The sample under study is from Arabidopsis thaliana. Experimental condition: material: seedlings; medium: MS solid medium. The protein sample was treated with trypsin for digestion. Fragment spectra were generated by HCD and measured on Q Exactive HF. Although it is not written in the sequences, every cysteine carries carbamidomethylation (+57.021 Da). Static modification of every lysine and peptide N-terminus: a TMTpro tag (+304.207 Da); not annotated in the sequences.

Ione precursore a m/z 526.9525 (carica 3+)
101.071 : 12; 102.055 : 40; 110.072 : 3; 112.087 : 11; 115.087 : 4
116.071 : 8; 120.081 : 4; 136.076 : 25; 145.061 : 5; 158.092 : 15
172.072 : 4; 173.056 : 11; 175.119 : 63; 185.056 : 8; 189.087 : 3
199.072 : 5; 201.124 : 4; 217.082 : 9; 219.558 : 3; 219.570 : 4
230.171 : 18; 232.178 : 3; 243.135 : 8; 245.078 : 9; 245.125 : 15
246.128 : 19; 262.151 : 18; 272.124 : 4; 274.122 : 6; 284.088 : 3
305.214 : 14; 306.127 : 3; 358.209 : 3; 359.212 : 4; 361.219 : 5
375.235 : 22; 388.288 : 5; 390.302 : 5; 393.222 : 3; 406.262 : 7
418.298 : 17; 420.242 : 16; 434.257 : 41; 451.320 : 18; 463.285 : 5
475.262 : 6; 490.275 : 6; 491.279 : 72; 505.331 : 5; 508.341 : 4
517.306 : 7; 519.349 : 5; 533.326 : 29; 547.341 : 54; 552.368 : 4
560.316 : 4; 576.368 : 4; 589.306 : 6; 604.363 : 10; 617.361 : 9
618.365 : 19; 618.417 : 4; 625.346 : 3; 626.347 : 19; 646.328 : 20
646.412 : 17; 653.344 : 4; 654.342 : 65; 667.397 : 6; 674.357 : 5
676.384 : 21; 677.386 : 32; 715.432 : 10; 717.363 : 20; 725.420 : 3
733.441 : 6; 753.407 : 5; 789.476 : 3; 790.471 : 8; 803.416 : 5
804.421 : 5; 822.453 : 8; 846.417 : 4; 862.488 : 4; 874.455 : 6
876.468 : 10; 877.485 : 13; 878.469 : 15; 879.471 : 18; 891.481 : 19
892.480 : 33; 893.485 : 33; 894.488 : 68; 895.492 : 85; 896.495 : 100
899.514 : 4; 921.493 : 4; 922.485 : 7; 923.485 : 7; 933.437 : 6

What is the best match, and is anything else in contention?
IEVSEAGNNVSR
Confidence: 0.99

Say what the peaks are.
[(175.119, "y1"), (547.341, "b2"), (102.055, "imm E"), (646.328, "y6"), (717.363, "y7"), (262.151, "y2"), (646.412, "b3"), (418.298, "b1"), (158.092, "y1-NH3"), (245.125, "y2-NH3"), (305.214, "cleaved tag"), (112.087, "imm R-NH3"), (715.432, "b4-H2O"), (589.306, "y5"), (933.437, "y9"), (733.441, "b4"), (475.262, "y4"), (390.302, "a1"), (519.349, "a2"), (361.219, "y3"), (862.488, "b5"), (618.417, "a3")]